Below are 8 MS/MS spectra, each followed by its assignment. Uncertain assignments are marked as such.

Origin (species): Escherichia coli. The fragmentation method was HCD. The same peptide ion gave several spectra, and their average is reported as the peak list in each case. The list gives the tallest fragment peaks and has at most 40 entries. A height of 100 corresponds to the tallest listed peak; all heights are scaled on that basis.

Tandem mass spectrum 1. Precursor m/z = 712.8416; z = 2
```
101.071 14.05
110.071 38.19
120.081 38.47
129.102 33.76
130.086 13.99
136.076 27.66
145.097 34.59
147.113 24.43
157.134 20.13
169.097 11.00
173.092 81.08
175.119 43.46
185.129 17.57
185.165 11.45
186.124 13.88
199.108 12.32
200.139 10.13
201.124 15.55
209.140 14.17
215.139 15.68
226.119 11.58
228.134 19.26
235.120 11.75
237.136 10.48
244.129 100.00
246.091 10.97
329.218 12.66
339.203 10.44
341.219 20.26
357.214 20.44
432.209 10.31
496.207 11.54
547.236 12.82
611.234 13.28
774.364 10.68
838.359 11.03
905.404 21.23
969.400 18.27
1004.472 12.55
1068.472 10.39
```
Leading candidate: TAALVMNIDDM[Oxidation]SK (99%)
Assignments:
```
101.071 14.05 (unknown)
110.071 38.19 (unknown)
120.081 38.47 (unknown)
129.102 33.76 (y1-H2O)
130.086 13.99 (y1-NH3)
136.076 27.66 (unknown)
145.097 34.59 (a2)
147.113 24.43 (y1)
157.134 20.13 (int. AL-CO)
169.097 11.00 (unknown)
173.092 81.08 (b2)
175.119 43.46 (unknown)
185.129 17.57 (int. AL)
185.165 11.45 (unknown)
186.124 13.88 (unknown)
199.108 12.32 (unknown)
200.139 10.13 (int. NI-CO)
201.124 15.55 (unknown)
209.140 14.17 (unknown)
215.139 15.68 (unknown)
226.119 11.58 (b3-H2O)
228.134 19.26 (int. NI)
235.120 11.75 (unknown)
237.136 10.48 (unknown)
244.129 100.00 (b3)
246.091 10.97 (int. MN)
329.218 12.66 (a4)
339.203 10.44 (b4-H2O)
341.219 20.26 (unknown)
357.214 20.44 (b4)
432.209 10.31 (y4-CH4SO)
496.207 11.54 (y4)
547.236 12.82 (y5-CH4SO)
611.234 13.28 (y5)
774.364 10.68 (y7-CH4SO)
838.359 11.03 (y7)
905.404 21.23 (y8-CH4SO)
969.400 18.27 (y8)
1004.472 12.55 (y9-CH4SO)
1068.472 10.39 (y9)
```

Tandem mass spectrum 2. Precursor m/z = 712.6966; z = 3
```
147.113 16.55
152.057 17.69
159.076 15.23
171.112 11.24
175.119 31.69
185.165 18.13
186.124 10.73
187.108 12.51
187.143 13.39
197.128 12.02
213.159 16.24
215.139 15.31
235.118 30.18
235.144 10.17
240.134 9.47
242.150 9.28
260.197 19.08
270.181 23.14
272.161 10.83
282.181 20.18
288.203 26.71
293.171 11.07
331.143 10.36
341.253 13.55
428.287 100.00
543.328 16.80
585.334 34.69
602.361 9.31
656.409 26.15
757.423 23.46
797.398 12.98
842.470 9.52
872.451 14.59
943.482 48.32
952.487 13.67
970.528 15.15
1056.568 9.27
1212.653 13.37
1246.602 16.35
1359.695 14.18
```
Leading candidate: TGLEAAPHLTC[Carbamidomethyl]IDATPAELR (99%)
Assignments:
```
147.113 16.55 (unknown)
152.057 17.69 (unknown)
159.076 15.23 (b2)
171.112 11.24 (unknown)
175.119 31.69 (y1)
185.165 18.13 (unknown)
186.124 10.73 (unknown)
187.108 12.51 (unknown)
187.143 13.39 (unknown)
197.128 12.02 (unknown)
213.159 16.24 (unknown)
215.139 15.31 (unknown)
235.118 30.18 (unknown)
235.144 10.17 (unknown)
240.134 9.47 (int. AAP)
242.150 9.28 (unknown)
260.197 19.08 (unknown)
270.181 23.14 (unknown)
272.161 10.83 (b3)
282.181 20.18 (unknown)
288.203 26.71 (y2)
293.171 11.07 (y5++)
331.143 10.36 (unknown)
341.253 13.55 (unknown)
428.287 100.00 (unknown)
543.328 16.80 (unknown)
585.334 34.69 (y5)
602.361 9.31 (unknown)
656.409 26.15 (unknown)
757.423 23.46 (y7)
797.398 12.98 (y14++)
842.470 9.52 (unknown)
872.451 14.59 (y8)
943.482 48.32 (unknown)
952.487 13.67 (unknown)
970.528 15.15 (unknown)
1056.568 9.27 (unknown)
1212.653 13.37 (unknown)
1246.602 16.35 (y11)
1359.695 14.18 (y12)
```

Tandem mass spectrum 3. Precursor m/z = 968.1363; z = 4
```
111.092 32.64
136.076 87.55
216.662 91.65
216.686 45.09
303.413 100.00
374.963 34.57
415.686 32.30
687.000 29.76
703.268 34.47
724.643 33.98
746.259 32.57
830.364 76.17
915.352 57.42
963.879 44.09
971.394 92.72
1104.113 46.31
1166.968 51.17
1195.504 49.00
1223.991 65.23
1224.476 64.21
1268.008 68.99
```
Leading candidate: SSGGHGGSSSGGYGGGSSGGGGGGYGGGSSGGGSSSGGGYGGGSSSGGHK (60%)
Assignments:
```
111.092 32.64 (unknown)
136.076 87.55 (immonium Y)
216.662 91.65 (unknown)
216.686 45.09 (unknown)
303.413 100.00 (unknown)
374.963 34.57 (unknown)
415.686 32.30 (y10++)
687.000 29.76 (unknown)
703.268 34.47 (b18-H2O++)
724.643 33.98 (unknown)
746.259 32.57 (unknown)
830.364 76.17 (y10)
915.352 57.42 (b12)
963.879 44.09 (precursor-NH3++++)
971.394 92.72 (y25++)
1104.113 46.31 (unknown)
1166.968 51.17 (y30++)
1195.504 49.00 (unknown)
1223.991 65.23 (y32++)
1224.476 64.21 (y32++ 13C)
1268.008 68.99 (unknown)
```

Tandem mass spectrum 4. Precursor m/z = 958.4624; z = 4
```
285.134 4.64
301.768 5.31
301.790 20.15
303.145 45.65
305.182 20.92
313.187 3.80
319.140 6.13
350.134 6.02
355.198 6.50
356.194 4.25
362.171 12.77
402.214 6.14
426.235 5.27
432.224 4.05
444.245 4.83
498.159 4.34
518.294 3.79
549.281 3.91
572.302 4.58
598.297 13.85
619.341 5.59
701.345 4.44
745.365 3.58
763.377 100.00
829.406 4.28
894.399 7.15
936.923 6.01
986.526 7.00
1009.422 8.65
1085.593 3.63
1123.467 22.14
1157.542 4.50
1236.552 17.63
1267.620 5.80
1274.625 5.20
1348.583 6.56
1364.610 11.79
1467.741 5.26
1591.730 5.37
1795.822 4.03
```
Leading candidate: TASLAQEGATSSAVGFN[Deamidated]IQLN[Deamidated]DC[Carbamidomethyl]DTTVADKAAIAFLGT (60%)
Assignments:
```
285.134 4.64 (unknown)
301.768 5.31 (unknown)
301.790 20.15 (unknown)
303.145 45.65 (unknown)
305.182 20.92 (unknown)
313.187 3.80 (unknown)
319.140 6.13 (unknown)
350.134 6.02 (unknown)
355.198 6.50 (b4-H2O)
356.194 4.25 (unknown)
362.171 12.77 (unknown)
402.214 6.14 (unknown)
426.235 5.27 (b5-H2O)
432.224 4.05 (unknown)
444.245 4.83 (b5)
498.159 4.34 (unknown)
518.294 3.79 (unknown)
549.281 3.91 (unknown)
572.302 4.58 (b6)
598.297 13.85 (unknown)
619.341 5.59 (unknown)
701.345 4.44 (b7)
745.365 3.58 (unknown)
763.377 100.00 (unknown)
829.406 4.28 (b9)
894.399 7.15 (unknown)
936.923 6.01 (unknown)
986.526 7.00 (unknown)
1009.422 8.65 (unknown)
1085.593 3.63 (unknown)
1123.467 22.14 (unknown)
1157.542 4.50 (b13-H2O)
1236.552 17.63 (unknown)
1267.620 5.80 (unknown)
1274.625 5.20 (b14)
1348.583 6.56 (unknown)
1364.610 11.79 (unknown)
1467.741 5.26 (unknown)
1591.730 5.37 (unknown)
1795.822 4.03 (unknown)
```

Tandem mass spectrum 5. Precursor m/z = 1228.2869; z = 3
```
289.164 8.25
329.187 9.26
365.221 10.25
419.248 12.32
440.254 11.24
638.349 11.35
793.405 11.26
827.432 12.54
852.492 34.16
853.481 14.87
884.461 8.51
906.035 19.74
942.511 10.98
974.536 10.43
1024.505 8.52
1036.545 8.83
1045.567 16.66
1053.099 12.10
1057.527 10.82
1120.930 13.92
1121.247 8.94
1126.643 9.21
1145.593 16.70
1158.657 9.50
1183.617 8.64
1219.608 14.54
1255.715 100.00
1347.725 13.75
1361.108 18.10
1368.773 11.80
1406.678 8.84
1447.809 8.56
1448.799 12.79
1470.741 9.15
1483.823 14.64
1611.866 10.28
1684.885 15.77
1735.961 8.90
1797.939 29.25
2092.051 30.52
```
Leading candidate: TLNVKQNYEEWFSFVGEQDLPLADLDVILMR (90%)
Assignments:
```
289.164 8.25 (unknown)
329.187 9.26 (b3)
365.221 10.25 (unknown)
419.248 12.32 (y3)
440.254 11.24 (unknown)
638.349 11.35 (unknown)
793.405 11.26 (unknown)
827.432 12.54 (unknown)
852.492 34.16 (unknown)
853.481 14.87 (unknown)
884.461 8.51 (unknown)
906.035 19.74 (unknown)
942.511 10.98 (unknown)
974.536 10.43 (y8)
1024.505 8.52 (unknown)
1036.545 8.83 (unknown)
1045.567 16.66 (y9)
1053.099 12.10 (unknown)
1057.527 10.82 (y19-NH3++)
1120.930 13.92 (unknown)
1121.247 8.94 (unknown)
1126.643 9.21 (unknown)
1145.593 16.70 (unknown)
1158.657 9.50 (y10)
1183.617 8.64 (unknown)
1219.608 14.54 (b10)
1255.715 100.00 (y11)
1347.725 13.75 (unknown)
1361.108 18.10 (unknown)
1368.773 11.80 (y12)
1406.678 8.84 (unknown)
1447.809 8.56 (unknown)
1448.799 12.79 (unknown)
1470.741 9.15 (unknown)
1483.823 14.64 (y13)
1611.866 10.28 (y14)
1684.885 15.77 (unknown)
1735.961 8.90 (unknown)
1797.939 29.25 (y16)
2092.051 30.52 (unknown)
```

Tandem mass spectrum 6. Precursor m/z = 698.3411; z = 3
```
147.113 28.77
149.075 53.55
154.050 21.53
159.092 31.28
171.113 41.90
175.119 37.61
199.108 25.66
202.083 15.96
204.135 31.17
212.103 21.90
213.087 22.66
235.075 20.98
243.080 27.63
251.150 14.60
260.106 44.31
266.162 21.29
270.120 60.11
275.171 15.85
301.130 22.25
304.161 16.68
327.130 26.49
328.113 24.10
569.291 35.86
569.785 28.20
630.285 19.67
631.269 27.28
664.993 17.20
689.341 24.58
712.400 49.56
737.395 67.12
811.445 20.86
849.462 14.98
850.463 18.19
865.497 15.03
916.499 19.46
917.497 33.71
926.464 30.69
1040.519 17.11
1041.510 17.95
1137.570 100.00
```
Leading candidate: TPDDSFLEWHKPASVLHN (90%)
Assignments:
```
147.113 28.77 (unknown)
149.075 53.55 (unknown)
154.050 21.53 (unknown)
159.092 31.28 (immonium W)
171.113 41.90 (a2)
175.119 37.61 (unknown)
199.108 25.66 (b2)
202.083 15.96 (unknown)
204.135 31.17 (unknown)
212.103 21.90 (unknown)
213.087 22.66 (unknown)
235.075 20.98 (unknown)
243.080 27.63 (unknown)
251.150 14.60 (unknown)
260.106 44.31 (unknown)
266.162 21.29 (unknown)
270.120 60.11 (y2)
275.171 15.85 (unknown)
301.130 22.25 (unknown)
304.161 16.68 (unknown)
327.130 26.49 (unknown)
328.113 24.10 (int. PDD)
569.291 35.86 (unknown)
569.785 28.20 (unknown)
630.285 19.67 (unknown)
631.269 27.28 (unknown)
664.993 17.20 (unknown)
689.341 24.58 (unknown)
712.400 49.56 (unknown)
737.395 67.12 (y7)
811.445 20.86 (unknown)
849.462 14.98 (unknown)
850.463 18.19 (unknown)
865.497 15.03 (y8)
916.499 19.46 (unknown)
917.497 33.71 (unknown)
926.464 30.69 (unknown)
1040.519 17.11 (unknown)
1041.510 17.95 (unknown)
1137.570 100.00 (unknown)
```

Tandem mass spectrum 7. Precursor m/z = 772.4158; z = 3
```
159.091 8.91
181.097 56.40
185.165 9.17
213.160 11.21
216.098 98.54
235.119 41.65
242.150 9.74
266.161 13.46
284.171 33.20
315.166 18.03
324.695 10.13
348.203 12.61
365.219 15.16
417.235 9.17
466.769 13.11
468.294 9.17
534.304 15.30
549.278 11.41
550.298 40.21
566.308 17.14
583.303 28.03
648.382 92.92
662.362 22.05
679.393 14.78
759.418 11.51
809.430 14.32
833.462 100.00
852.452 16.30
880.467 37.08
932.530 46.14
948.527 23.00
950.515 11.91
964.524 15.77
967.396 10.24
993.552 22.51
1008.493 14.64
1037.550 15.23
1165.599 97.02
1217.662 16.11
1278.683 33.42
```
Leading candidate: TNVPHIFAIGDIVGQPMLAHKG (90%)
Assignments:
```
159.091 8.91 (unknown)
181.097 56.40 (unknown)
185.165 9.17 (unknown)
213.160 11.21 (unknown)
216.098 98.54 (b2)
235.119 41.65 (unknown)
242.150 9.74 (int. AIG)
266.161 13.46 (unknown)
284.171 33.20 (unknown)
315.166 18.03 (b3)
324.695 10.13 (unknown)
348.203 12.61 (int. PHI)
365.219 15.16 (unknown)
417.235 9.17 (unknown)
466.769 13.11 (unknown)
468.294 9.17 (unknown)
534.304 15.30 (unknown)
549.278 11.41 (b5)
550.298 40.21 (unknown)
566.308 17.14 (int. PHIFA)
583.303 28.03 (b11++)
648.382 92.92 (unknown)
662.362 22.05 (b6)
679.393 14.78 (int. PHIFAI)
759.418 11.51 (unknown)
809.430 14.32 (b7)
833.462 100.00 (unknown)
852.452 16.30 (unknown)
880.467 37.08 (b8)
932.530 46.14 (unknown)
948.527 23.00 (unknown)
950.515 11.91 (unknown)
964.524 15.77 (unknown)
967.396 10.24 (unknown)
993.552 22.51 (b9)
1008.493 14.64 (unknown)
1037.550 15.23 (y10)
1165.599 97.02 (b11)
1217.662 16.11 (unknown)
1278.683 33.42 (b12)
```

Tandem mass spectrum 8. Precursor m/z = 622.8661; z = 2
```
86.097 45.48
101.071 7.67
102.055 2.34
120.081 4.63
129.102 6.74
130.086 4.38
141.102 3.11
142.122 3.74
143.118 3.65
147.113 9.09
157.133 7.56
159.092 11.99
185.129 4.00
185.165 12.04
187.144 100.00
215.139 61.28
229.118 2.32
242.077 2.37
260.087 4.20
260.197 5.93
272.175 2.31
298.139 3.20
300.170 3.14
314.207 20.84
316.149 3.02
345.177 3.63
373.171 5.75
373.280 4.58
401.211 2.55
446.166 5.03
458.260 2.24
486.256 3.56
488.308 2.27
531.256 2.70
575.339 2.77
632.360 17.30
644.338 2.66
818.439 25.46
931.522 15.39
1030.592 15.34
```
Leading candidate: TIVLWGSDLLK (99%)
Assignments:
```
86.097 45.48 (immonium L/I)
101.071 7.67 (unknown)
102.055 2.34 (unknown)
120.081 4.63 (unknown)
129.102 6.74 (y1-H2O)
130.086 4.38 (y1-NH3)
141.102 3.11 (unknown)
142.122 3.74 (unknown)
143.118 3.65 (unknown)
147.113 9.09 (y1)
157.133 7.56 (unknown)
159.092 11.99 (immonium W)
185.129 4.00 (unknown)
185.165 12.04 (unknown)
187.144 100.00 (a2)
215.139 61.28 (b2)
229.118 2.32 (int. DL)
242.077 2.37 (int. GSD-H2O)
260.087 4.20 (int. GSD)
260.197 5.93 (y2)
272.175 2.31 (int. LW-CO)
298.139 3.20 (int. SDL-H2O)
300.170 3.14 (int. LW)
314.207 20.84 (b3)
316.149 3.02 (int. SDL)
345.177 3.63 (unknown)
373.171 5.75 (int. GSDL)
373.280 4.58 (y3)
401.211 2.55 (y7-NH3++)
446.166 5.03 (int. WGSD)
458.260 2.24 (unknown)
486.256 3.56 (unknown)
488.308 2.27 (y4)
531.256 2.70 (unknown)
575.339 2.77 (y5)
632.360 17.30 (y6)
644.338 2.66 (unknown)
818.439 25.46 (y7)
931.522 15.39 (y8)
1030.592 15.34 (y9)
```